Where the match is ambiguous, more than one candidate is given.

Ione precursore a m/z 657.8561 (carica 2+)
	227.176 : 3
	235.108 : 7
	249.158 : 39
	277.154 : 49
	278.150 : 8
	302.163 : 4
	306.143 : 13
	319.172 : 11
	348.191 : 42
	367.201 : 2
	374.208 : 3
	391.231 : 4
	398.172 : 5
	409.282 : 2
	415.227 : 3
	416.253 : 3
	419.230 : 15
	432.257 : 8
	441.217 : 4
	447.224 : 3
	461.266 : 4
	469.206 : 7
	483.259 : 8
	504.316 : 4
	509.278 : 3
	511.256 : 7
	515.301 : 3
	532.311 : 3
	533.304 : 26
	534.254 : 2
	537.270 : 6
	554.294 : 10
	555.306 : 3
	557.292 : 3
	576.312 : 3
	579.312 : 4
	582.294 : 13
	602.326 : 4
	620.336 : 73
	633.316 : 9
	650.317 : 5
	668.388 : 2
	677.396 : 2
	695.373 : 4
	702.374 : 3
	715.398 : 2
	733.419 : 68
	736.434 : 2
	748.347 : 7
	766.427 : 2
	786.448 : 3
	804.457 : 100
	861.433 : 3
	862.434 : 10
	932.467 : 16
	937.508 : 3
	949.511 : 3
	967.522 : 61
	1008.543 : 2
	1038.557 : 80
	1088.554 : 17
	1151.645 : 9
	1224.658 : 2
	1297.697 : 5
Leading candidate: YLAYALSTIGSR
Probability correct: 99%
Not ruled out: none found
Precursor error: -0.2 ppm
Share of listed intensity explained: 78%
Bonds covered: 9 of 11
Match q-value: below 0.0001
Protein: DNA topoisomerase 4 subunit A (parC, O54478)
Organism: Caulobacter vibrioides
Neutral mass: 1313.698 Da
Fragment ions:
mz,ion
319.172,y3
432.257,y4
533.304,y5
620.336,y6
733.419,y7
804.457,y8
967.522,y9
1038.557,y10
1151.645,y11
277.154,b2
348.191,b3
511.256,b4
582.294,b5
695.373,b6
415.227,y4-NH3
602.326,y6-H2O
786.448,y8-H2O
949.511,y9-H2O
249.158,a2
483.259,a4
554.294,a5
235.108,int(AY)
306.143,int(AYA)
419.230,int(LAYA)

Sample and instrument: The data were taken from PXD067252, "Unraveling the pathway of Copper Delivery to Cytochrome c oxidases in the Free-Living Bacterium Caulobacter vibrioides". This one is from Caulobacter vibrioides NA1000. Sample conditions: strain: NA1000; material: whole cells. Proteolytic enzyme: trypsin. The experiment used timsTOF Pro as its mass spectrometer.